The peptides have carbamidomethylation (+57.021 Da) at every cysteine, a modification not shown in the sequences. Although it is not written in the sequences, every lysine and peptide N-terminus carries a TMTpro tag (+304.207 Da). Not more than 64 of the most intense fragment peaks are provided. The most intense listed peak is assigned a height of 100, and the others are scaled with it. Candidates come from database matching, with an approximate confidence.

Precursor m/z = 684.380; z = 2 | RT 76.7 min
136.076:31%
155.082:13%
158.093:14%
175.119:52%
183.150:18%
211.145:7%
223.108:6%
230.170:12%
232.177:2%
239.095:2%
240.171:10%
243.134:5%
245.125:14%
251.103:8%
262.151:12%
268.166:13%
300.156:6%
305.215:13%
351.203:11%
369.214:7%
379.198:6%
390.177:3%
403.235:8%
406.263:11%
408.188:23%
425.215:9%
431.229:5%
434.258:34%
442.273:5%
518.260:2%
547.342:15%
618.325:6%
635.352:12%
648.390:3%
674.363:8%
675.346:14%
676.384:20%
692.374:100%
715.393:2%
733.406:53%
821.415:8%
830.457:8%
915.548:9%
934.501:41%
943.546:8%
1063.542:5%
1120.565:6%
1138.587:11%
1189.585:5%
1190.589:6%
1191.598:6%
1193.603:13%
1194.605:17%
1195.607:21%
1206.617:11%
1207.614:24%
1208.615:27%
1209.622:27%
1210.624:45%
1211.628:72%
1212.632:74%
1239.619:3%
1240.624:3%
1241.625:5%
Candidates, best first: {"ELEGPIYSR": 0.99}
Modifications: only the fixed ones | Elemental formula: C55[13C]7H99N13[15N]2O19 | Explained intensity: 57% | Cleavages seen: 8 of 8 | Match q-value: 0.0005 | Measured neutral mass: 1366.745 Da | Residues whose order the peaks leave open: none
What each peak is: 175.119 is y1 | 262.151 is y2 | 425.215 is y3 | 635.352 is y5 | 692.374 is y6 | 821.415 is y7 | 934.501 is y8 | 434.258 is b1 | 547.342 is b2 | 676.384 is b3 | 733.406 is b4 | 830.457 is b5 | 943.546 is b6 | 158.093 is y1-NH3 | 245.125 is y2-NH3 | 408.188 is y3-NH3 | 618.325 is y5-NH3 | 674.363 is y6-H2O | 675.346 is y6-NH3 | 715.393 is b4-H2O | 406.263 is a1 | 648.390 is a3 | 915.548 is a6 | 155.082 is GP internal | 183.150 is PI-CO internal | 211.145 is PI internal | 223.108 is YS-CO internal | 243.134 is LE internal | 251.103 is YS internal | 268.166 is GPI internal | 300.156 is LEG internal | 431.229 is GPIY internal | 136.076 is imm Y | 305.215 is tag ion

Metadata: Organism of origin: Rattus norvegicus. Experimental condition: material: whole brain. Proteins were cut into peptides with trypsin. Tandem mass spectra were obtained on Orbitrap Fusion by means of HCD fragmentation.